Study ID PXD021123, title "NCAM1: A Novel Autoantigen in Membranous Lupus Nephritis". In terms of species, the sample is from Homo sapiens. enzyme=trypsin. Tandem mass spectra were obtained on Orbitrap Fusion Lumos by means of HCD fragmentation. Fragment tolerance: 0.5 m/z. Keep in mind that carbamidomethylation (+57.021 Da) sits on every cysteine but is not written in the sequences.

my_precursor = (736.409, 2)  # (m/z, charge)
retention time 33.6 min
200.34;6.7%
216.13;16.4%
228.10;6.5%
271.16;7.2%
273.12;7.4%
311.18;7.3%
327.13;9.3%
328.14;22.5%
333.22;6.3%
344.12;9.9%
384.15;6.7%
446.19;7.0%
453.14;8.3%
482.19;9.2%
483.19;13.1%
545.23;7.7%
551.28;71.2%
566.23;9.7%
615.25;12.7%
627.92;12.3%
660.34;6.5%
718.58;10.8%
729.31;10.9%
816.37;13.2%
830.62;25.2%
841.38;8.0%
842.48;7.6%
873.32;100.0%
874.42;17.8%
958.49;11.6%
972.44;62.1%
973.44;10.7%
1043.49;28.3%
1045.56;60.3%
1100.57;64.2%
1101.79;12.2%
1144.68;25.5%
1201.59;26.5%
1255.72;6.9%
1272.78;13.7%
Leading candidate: no peptide assigned